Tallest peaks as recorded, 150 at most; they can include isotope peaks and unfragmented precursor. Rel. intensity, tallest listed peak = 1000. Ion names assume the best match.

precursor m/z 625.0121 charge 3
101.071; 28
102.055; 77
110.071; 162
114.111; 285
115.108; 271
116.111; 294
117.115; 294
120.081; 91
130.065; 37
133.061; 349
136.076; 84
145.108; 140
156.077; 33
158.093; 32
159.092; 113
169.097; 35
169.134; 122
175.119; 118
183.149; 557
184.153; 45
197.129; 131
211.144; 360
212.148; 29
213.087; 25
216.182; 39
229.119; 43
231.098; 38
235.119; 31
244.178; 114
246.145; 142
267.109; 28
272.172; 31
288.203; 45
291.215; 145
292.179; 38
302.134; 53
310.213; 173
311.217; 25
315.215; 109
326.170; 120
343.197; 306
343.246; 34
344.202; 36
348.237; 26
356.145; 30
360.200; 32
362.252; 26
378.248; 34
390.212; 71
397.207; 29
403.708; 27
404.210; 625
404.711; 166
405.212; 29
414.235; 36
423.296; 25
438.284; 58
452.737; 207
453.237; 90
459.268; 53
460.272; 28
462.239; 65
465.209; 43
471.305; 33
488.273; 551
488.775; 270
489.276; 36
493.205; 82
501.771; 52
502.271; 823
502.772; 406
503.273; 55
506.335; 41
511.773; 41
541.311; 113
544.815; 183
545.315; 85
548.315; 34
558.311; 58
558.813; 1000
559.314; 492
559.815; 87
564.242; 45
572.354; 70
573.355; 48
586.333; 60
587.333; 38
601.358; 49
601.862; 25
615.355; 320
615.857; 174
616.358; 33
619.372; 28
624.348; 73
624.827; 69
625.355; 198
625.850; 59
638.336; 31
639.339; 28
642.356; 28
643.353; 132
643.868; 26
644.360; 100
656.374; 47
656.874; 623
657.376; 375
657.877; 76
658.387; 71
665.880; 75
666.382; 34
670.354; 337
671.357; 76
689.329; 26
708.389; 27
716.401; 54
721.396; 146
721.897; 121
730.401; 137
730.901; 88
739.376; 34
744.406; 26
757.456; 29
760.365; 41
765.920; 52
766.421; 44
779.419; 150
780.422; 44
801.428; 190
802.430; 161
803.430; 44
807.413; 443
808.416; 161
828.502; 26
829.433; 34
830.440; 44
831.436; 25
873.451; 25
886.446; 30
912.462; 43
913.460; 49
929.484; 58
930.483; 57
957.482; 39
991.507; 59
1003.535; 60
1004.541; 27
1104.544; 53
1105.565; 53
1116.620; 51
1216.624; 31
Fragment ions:
133.061  y1 +N
246.145  y2 +L
343.197  y3 +P
414.235  y4 +A
244.178  b1 +(+144.10)-V
315.215  b2 +A
541.311  b4 +PE
670.354  b5 +E
807.413  b6 +H
404.210  b6++
452.737  b7++ +P
1003.535  b8 +V
502.271  b8++
1116.620  b9 +L
558.813  b9++
615.355  b10++ +L
665.880  b11++ +T
730.401  b12++ +E
765.920  b13++ +A
229.119  y2-NH3
326.170  y3-NH3
397.207  y4-NH3
656.874  b11-H2O++
721.396  b12-H2O++
216.182  a1
642.356  a5
779.419  a6
169.097  int(AP)
169.134  int(PV-CO)
183.149  int(PL-CO)
197.129  int(PV)
211.144  int(PL)
213.087  int(TE-H2O)
231.098  int(TE)
235.119  int(HP)
267.109  int(EH)
302.134  int(TEA)
310.213  int(PVL)
356.145  int(PEE)
423.296  int(PVLL)
493.205  int(PEEH)
689.329  int(PEEHPV)
102.055  imm E
110.071  imm H
145.108  whole tag
114.111  reporter
115.108  reporter
116.111  reporter
117.115  reporter
184.153  int(PL-CO) isotope
212.148  int(PL) isotope
311.217  int(PVL) isotope
344.202  y3 isotope
404.711  b6++ isotope
405.212  b6++ 2nd isotope
453.237  b7++ isotope
502.772  b8++ isotope
503.273  b8++ 2nd isotope
559.314  b9++ isotope
559.815  b9++ 2nd isotope
615.857  b10++ isotope
616.358  b10++ 2nd isotope
657.376  b11-H2O++ isotope
657.877  b11-H2O++ 2nd isotope
666.382  b11++ isotope
671.357  b5 isotope
721.897  b12-H2O++ isotope
730.901  b12++ isotope
766.421  b13++ isotope
780.422  a6 isotope
808.416  b6 isotope
1004.541  b8 isotope
Shortlist:
- (+144.10)-VAPEEHPVLLTEAPLN - 99%
Modified residues: an iTRAQ 4-plex tag on the N-terminus
Cleavages seen: 14 of 15
Measured neutral mass: 1872.014 Da
Termini: one end was not made by the enzyme

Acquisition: The sample was taken from Mus musculus. Conditions of this sample: material: sperm; itraq mix: Cmtm4 knockout and wild type. Digestion enzyme: trypsin. Instrument: Q Exactive.